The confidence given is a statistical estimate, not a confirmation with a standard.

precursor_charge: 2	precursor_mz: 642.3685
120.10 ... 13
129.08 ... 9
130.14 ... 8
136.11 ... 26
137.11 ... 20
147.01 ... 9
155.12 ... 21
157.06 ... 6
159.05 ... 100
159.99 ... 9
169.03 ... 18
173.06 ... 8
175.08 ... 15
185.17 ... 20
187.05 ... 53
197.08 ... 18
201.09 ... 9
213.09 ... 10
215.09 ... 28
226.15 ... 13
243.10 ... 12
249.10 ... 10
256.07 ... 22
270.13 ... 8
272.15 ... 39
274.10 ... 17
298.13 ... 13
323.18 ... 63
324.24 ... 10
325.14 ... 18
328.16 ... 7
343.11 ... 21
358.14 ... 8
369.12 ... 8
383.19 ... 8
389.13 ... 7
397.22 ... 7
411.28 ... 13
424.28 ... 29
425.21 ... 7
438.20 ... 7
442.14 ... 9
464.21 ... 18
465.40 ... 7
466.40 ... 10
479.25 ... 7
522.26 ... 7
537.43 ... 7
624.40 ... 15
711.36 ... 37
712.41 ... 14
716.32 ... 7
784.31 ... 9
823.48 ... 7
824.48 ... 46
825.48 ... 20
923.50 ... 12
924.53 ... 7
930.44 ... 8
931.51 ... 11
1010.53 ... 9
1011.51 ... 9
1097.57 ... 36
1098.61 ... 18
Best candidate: SVSSVLSSLTPAK[+8.0142]
ID confidence: 99%
Modified residues: a heavy SILAC label on K13; Calculated mass: 1282.7224 Da; Share of listed intensity explained: 55%; Backbone bonds with an ion: 11 of 12; Precursor neutral mass: 1282.722 Da; Order taken from the database: S1-V2
Fragment assignments: 159.05 is a2 | 323.18 is y3 | 187.05 is b2 | 824.48 is y8 | 711.36 is y7 | 1097.57 is y11 | 424.28 is y4 | 256.07 is b3-H2O | 155.12 is y1 | 343.11 is b4-H2O | 825.48 is y8 13C | 169.03 is b2-H2O | 1098.61 is y11 13C | 274.10 is b3 | 624.40 is y6 | 712.41 is y7 13C | 226.15 is y2 | 923.50 is y9 | 442.14 is b5-H2O | 1010.53 is y10 | 537.43 is y5 | 425.21 is y4 13C | 924.53 is y9 13C

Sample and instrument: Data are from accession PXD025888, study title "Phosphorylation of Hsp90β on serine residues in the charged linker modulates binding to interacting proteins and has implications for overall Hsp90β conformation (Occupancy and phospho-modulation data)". The biological material was derived from Homo sapiens. Instrument for these spectra: Orbitrap Fusion. Low-resolution MS/MS; allow 0.5 m/z on fragment masses.